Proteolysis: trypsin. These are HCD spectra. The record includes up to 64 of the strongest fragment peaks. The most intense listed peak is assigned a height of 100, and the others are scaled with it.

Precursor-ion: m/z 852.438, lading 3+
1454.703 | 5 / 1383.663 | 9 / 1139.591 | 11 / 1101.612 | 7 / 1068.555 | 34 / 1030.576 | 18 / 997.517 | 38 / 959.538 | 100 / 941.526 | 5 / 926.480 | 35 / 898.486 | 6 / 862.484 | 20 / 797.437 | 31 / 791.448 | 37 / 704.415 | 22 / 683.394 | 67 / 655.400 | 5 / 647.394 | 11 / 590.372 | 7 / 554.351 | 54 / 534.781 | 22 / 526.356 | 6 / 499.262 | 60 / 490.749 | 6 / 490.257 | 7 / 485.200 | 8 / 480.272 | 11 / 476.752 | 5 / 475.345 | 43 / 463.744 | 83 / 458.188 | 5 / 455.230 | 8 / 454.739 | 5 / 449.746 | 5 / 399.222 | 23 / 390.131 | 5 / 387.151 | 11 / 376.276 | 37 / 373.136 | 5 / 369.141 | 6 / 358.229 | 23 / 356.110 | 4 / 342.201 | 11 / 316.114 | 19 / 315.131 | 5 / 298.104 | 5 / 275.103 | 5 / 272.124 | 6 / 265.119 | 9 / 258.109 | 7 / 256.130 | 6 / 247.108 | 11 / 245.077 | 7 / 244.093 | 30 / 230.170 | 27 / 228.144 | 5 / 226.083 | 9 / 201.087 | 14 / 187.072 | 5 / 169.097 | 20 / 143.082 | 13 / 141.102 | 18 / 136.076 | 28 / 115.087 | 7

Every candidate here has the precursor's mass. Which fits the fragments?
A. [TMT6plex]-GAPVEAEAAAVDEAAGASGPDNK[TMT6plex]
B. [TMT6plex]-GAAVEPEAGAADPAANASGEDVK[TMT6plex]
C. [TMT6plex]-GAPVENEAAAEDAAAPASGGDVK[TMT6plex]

C fits best.

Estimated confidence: almost certain, 99%
Identified fragments: 115.09 internal AA-CO, 141.10 internal AP-CO, 143.08 internal AA, 169.10 internal AP, 187.07 internal DA, 201.09 internal EA, 226.08 internal EN-H2O, 230.17 intact tag, 244.09 internal EN, 245.08 internal ED, 256.13 internal PAS, 258.11 internal DAA, 272.12 internal EAA, 298.10 internal AED-H2O, 315.13 internal NEA, 316.11 internal AED, 358.23 b2+, 373.14 internal ENE, 376.28 y1+, 387.15 internal AAED, 475.35 y2+, 480.27 y8++, 485.20 internal PASGGD, 526.36 a4+, 554.35 b4+, 590.37 y3+, 647.39 y4+, 655.40 a5+, 683.39 b5+, 704.42 y5+, 791.45 y6+, 797.44 b6+, 862.48 y7+, 898.49 a7+, 926.48 b7+, 941.53 y8-H2O+, 959.54 y8+, 997.52 b8+, 1030.58 y9+, 1068.56 b9+, 1101.61 y10+, 1139.59 b10+, 1383.66 b12+, 1454.70 b13+